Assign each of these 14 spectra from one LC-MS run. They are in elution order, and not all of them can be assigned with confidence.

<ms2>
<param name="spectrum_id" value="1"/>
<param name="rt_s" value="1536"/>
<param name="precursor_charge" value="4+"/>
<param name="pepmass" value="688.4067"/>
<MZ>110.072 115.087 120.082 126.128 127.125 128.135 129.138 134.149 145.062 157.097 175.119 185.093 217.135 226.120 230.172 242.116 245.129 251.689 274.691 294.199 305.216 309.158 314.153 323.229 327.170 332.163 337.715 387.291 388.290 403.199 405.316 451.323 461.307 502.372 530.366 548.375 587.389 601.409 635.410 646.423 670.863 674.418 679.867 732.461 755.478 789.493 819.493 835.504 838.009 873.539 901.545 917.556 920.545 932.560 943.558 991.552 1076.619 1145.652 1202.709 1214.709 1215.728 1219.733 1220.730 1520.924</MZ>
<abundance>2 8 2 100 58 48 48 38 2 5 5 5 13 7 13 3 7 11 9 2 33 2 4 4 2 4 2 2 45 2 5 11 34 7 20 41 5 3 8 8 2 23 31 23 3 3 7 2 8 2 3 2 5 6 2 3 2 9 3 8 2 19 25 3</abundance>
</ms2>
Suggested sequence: no reliable match

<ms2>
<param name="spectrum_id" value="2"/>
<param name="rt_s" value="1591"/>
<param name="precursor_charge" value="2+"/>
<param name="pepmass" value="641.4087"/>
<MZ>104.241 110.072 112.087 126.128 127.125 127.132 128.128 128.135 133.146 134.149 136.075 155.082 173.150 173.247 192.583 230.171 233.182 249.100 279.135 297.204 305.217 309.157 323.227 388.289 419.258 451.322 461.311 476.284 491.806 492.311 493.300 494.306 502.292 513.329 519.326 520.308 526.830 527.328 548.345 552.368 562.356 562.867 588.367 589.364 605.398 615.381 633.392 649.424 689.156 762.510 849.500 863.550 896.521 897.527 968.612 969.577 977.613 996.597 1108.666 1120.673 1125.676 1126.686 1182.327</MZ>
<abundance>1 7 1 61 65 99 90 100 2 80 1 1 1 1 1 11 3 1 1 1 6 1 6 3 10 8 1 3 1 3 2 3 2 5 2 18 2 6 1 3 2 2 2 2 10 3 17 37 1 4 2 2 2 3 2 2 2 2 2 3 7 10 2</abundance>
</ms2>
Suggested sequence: RKLGPPLTVTAK isolated at M+1
Confidence in the match: very low
Alternatives: none
Marked peaks: y5 519.33, y10 996.60, y11++ 562.87, b5 552.37, b6 649.42, b7 762.51, b8 863.55, y5-NH3 502.29, y6-NH3 615.38, immonium R-NH3 112.09

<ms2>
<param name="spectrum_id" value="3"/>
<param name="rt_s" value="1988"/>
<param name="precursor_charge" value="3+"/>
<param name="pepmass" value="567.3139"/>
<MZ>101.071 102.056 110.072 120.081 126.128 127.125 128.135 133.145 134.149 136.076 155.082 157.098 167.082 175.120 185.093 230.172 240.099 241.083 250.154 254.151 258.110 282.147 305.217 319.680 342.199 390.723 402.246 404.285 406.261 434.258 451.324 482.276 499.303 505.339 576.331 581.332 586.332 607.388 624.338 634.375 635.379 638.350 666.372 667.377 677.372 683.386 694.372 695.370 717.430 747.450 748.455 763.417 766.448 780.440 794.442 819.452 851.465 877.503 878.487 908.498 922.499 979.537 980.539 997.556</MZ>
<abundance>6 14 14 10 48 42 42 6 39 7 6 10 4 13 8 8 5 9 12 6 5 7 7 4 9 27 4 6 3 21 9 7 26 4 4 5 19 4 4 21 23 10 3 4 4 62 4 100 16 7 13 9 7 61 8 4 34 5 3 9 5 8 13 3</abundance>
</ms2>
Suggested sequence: RPPMRGHSPPGRTPR isolated at M+1
Confidence in the match: low
Alternatives: none
Marked peaks: y1 175.12, y5 586.33, y6 683.39, y6++ 342.20, y7 780.44, y7++ 390.72, b5 638.35, b5++ 319.68, b6 695.37, y6-NH3 666.37, y7-NH3 763.42, a6 667.38, immonium H 110.07

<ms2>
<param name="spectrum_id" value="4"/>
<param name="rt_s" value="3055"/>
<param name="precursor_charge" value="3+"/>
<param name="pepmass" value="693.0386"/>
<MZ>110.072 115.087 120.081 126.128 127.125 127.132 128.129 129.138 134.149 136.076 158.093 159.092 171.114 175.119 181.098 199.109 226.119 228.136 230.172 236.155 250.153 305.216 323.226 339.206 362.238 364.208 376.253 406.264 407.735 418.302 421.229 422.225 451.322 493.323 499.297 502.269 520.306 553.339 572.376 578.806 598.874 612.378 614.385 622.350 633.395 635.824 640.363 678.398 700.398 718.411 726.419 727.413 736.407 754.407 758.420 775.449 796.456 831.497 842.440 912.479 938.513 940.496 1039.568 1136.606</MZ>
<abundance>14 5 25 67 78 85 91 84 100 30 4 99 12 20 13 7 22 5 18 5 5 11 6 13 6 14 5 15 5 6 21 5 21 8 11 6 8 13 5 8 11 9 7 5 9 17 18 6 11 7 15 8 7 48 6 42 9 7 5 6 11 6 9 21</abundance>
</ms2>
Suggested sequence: VQRQVTEPTPSARHN[Deamidated]SIR
Confidence in the match: very low
Alternatives: VQRQ[Deamidated]VTEPTPSARHNSIR (very low)
Marked peaks for the first candidate: y1 175.12, b2 228.14, b7++ 421.23, b8 938.51, b9 1039.57, b10 1136.61, y1-NH3 158.09, immonium H 110.07

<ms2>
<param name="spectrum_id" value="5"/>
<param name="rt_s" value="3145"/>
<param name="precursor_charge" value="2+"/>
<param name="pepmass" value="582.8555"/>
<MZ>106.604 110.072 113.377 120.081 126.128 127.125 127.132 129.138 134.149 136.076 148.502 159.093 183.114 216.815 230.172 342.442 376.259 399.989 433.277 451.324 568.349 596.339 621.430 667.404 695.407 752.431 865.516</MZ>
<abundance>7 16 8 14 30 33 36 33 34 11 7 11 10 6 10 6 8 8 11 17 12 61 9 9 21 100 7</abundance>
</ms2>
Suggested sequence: SKPRVHRQR isolated at M+1
Confidence in the match: very low
Alternatives: none
Marked peaks: y4 596.34, y5 695.41, b5 568.35, immonium H 110.07

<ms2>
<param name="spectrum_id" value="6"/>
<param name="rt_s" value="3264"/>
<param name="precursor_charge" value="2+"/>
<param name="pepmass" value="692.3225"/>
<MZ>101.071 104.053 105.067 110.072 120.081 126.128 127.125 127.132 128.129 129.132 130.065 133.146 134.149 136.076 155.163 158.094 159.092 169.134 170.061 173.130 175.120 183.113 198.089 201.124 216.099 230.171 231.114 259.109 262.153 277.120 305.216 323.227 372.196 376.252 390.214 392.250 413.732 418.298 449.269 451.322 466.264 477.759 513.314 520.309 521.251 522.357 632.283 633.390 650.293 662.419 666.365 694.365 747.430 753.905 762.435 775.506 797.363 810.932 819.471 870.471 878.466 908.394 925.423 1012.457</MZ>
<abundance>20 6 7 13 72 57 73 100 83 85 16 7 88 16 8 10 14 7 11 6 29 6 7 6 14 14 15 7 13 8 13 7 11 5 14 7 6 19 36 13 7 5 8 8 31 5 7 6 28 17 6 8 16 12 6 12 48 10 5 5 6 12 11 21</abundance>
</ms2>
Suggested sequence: Q[Ammonia-loss]FLSQFEMQSR
Confidence in the match: moderate
Alternatives: none
Marked peaks: y1 175.12, y2 262.15, y3 390.21, y4 521.25, y5 650.29, y6 797.36, y7 925.42, y8 1012.46, b2 259.11, b3 372.20, y1-NH3 158.09, y5-H2O 632.28, y7-NH3 908.39, a2 231.11, immonium Q 101.07, immonium M 104.05, immonium F 120.08

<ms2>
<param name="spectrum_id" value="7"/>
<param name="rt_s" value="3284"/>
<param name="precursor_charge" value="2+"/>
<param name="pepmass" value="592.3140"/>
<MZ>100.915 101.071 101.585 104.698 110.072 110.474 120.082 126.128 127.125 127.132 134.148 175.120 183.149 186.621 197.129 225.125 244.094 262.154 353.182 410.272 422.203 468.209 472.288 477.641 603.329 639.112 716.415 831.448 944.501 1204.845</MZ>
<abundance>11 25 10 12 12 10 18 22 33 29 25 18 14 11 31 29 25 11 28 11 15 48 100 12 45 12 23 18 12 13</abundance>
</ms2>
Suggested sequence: Q[Ammonia-loss]LQDLMPISR
Confidence in the match: low
Alternatives: QLQ[Ammonia-loss]DLMPISR (very low)
The site of the modification is ambiguous.
Marked peaks for the first candidate: y1 175.12, y2 262.15, y4 472.29, y5 603.33, y6 716.42, y7 831.45, b2 225.13, b3 353.18, b4 468.21, a2 197.13, int(QD) 244.09, immonium Q 101.07

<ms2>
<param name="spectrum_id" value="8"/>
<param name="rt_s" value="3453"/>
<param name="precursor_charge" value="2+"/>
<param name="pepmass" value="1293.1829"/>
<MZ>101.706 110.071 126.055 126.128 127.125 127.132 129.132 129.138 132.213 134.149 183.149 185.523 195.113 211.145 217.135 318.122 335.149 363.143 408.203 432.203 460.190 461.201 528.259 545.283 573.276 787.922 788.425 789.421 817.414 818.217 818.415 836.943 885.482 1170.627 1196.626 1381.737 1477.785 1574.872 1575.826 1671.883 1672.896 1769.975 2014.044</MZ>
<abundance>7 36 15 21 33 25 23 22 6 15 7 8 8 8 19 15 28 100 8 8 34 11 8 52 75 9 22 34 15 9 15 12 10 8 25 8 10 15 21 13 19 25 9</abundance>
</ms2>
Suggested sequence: Q[Ammonia-loss]NHPLPFPPPPALPFYPASVYPR
Confidence in the match: very low
Alternatives: QN[Ammonia-loss]HPLPFPPPPALPFYPASVYPR (very low)
The site of the modification is ambiguous.
Marked peaks for the first candidate: y7 789.42, y10 1196.63, y13 1477.79, y14++ 787.92, y15 1671.88, b3 363.14, b4 460.19, b5 573.28, b7 817.41, a3 335.15, a4 432.20, a5 545.28, int(PL-CO) 183.15, int(PP) 195.11, int(PL) 211.15, immonium H 110.07, b7 isotope 818.42, y15 isotope 1672.90

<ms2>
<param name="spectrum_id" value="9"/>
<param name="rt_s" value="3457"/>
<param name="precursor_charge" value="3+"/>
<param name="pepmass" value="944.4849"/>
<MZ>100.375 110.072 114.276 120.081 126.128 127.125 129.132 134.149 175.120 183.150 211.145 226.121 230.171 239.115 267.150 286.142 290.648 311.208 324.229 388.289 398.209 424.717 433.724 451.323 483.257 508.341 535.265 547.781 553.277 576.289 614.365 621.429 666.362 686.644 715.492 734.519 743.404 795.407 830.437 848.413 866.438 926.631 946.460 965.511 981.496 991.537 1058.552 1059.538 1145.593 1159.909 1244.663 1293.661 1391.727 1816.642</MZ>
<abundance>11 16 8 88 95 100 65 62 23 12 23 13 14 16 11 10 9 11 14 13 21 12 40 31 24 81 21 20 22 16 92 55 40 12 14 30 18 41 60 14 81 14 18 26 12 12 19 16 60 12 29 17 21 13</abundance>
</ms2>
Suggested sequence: THAATALEAVEGAAFFVSLDSEPAGLTR
Confidence in the match: very high
Alternatives: none
Protein match: Palmitoyl thioesterase CPT1C (Cpt1c, Q8BGD5)
Organism: Mus musculus
Marked peaks: y1 175.12, y6 614.37, y7 743.40, y8 830.44, y10 1058.55, y11 1145.59, y12 1244.66, y13 1391.73, b2 239.12, b6 553.28, b7 666.36, b8 795.41, b8++ 398.21, b9 866.44, b9++ 433.72, b10 965.51, b10++ 483.26, b11++ 547.78, b12++ 576.29, b14 1293.66, b6-H2O 535.27, b9-H2O++ 424.72, int(PAG) 226.12, int(VEG) 286.14, immonium H 110.07, immonium F 120.08

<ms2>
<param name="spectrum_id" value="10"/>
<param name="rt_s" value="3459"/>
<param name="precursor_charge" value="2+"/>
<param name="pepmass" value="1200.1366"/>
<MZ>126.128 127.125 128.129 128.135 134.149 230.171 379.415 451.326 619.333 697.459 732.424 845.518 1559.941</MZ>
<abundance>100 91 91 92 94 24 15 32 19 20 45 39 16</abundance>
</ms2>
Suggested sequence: FIARMLISLAEM[Oxidation]DLQLFENK isolated at M+1
Confidence in the match: low
Alternatives: none
Marked peaks: b5 619.33, b6 732.42, b7 845.52

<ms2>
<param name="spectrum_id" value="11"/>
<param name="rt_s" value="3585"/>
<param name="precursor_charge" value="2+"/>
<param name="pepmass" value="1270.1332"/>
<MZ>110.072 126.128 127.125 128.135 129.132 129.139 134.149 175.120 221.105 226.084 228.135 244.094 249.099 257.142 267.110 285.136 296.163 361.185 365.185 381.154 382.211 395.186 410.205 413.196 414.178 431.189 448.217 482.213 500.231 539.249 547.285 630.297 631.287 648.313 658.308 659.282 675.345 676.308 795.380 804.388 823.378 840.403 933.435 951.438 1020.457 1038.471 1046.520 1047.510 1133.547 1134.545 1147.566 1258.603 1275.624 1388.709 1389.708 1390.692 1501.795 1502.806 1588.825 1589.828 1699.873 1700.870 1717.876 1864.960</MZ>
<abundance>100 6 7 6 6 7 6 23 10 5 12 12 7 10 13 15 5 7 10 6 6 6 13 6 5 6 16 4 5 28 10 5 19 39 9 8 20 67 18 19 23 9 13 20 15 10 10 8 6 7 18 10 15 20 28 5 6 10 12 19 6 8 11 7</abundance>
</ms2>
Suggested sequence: QALNEHFQ[Ammonia-loss]SILQTLEEQVSGER
Confidence in the match: very low
Alternatives: Q[Ammonia-loss]ALNEHFQSILQTLEEQVSGER (very low); QALN[Ammonia-loss]EHFQSILQTLEEQVSGER (very low)
The site of the modification is ambiguous.
Marked peaks for the first candidate: y1 175.12, y3 361.19, y4 448.22, y5 547.29, y6 675.35, y7 804.39, y8 933.44, y9 1046.52, y10 1147.57, y11 1275.62, y12 1388.71, y13 1501.80, y14 1588.83, y15 1699.87, b7 840.40, b8 951.44, b9 1038.47, y4-NH3 431.19, y11-NH3 1258.60, b3-NH3 296.16, b4-NH3 410.21, b5-NH3 539.25, b6-NH3 676.31, b7-NH3 823.38, b9-H2O 1020.46, b10-H2O 1133.55, b15-H2O 1717.88, int(NE-H2O) 226.08, int(LN) 228.14, int(NE) 244.09, int(EH-H2O) 249.10, int(HF-CO) 257.14, int(EH) 267.11, int(HF) 285.14, int(NEH) 381.15, int(EHF) 414.18, immonium H 110.07, b10-H2O isotope 1134.55, y12 isotope 1389.71, y13 isotope 1502.81, y14 isotope 1589.83, y15 isotope 1700.87

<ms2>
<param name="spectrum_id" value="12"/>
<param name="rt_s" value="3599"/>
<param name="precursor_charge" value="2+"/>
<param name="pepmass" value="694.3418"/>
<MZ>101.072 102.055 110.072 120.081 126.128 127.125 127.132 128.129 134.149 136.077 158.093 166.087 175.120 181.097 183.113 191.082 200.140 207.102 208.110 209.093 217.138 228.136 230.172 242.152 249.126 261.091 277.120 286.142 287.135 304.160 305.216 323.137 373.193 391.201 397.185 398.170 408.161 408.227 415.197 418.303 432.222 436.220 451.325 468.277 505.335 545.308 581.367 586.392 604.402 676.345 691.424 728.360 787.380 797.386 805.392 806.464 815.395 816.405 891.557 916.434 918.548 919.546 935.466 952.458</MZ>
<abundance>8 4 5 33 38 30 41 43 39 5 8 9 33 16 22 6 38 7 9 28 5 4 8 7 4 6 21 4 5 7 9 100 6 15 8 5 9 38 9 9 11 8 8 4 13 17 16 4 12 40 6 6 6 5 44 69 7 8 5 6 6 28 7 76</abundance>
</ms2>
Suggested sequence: Q[Ammonia-loss]PNIFEMLQER
Confidence in the match: low
Alternatives: QPN[Ammonia-loss]IFEMLQER (very low)
The site of the modification is ambiguous.
Marked peaks for the first candidate: y1 175.12, y2 304.16, y3 432.22, y4 545.31, y5 676.35, y6 805.39, y7 952.46, b2 209.09, b3 323.14, b4 436.22, y1-NH3 158.09, y2-NH3 287.14, y3-NH3 415.20, y6-H2O 787.38, b2-H2O 191.08, a2 181.10, a4 408.23, int(NI-CO) 200.14, int(NI) 228.14, int(LQ) 242.15, int(FE-CO) 249.13, int(EM) 261.09, int(FE) 277.12, int(MLQ) 373.19, int(FEM) 408.16, immonium Q 101.07, immonium E 102.06, immonium F 120.08

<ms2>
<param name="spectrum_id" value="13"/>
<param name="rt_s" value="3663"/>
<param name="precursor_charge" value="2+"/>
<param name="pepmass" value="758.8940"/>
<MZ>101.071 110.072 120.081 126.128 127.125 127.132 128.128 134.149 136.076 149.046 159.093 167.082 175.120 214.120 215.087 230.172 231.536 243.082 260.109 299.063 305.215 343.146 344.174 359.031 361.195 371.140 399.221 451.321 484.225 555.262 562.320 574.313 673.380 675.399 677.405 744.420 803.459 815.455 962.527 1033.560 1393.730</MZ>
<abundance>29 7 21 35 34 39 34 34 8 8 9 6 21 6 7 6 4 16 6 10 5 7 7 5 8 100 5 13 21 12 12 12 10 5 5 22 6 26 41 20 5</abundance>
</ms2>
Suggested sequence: QMQ[Ammonia-loss]LAFAAVNVWR
Confidence in the match: moderate
Alternatives: Q[Ammonia-loss]MQLAFAAVNVWR (very low)
The site of the modification is ambiguous.
Marked peaks for the first candidate: y1 175.12, y4 574.31, y5 673.38, y6 744.42, y7 815.46, y8 962.53, y9 1033.56, b2 260.11, b3 371.14, b4 484.23, b5 555.26, y2-NH3 344.17, b2-NH3 243.08, a1 101.07, a3 343.15, int(VN) 214.12, immonium F 120.08, immonium W 159.09

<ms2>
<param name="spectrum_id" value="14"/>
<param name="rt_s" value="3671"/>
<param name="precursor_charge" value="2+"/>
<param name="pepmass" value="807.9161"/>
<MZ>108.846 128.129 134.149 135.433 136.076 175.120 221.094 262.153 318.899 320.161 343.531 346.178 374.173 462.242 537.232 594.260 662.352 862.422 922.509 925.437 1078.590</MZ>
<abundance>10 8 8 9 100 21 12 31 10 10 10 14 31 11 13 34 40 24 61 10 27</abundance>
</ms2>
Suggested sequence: Q[Ammonia-loss]YVYGVLFSLAESR
Confidence in the match: moderate
Alternatives: none
Marked peaks: y1 175.12, y2 262.15, y6 662.35, y8 922.51, y10 1078.59, b3 374.17, b5 594.26, a3 346.18, int(YG) 221.09, int(VYG) 320.16, immonium Y 136.08

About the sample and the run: The sample analysed here came from Mus musculus. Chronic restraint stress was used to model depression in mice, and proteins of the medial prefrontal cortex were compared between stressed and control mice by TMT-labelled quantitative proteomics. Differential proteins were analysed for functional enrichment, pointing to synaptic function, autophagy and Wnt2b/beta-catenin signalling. Recorded for this sample: material: medial prefrontal cortex. Proteolysis: trypsin. Run on Orbitrap Fusion Lumos.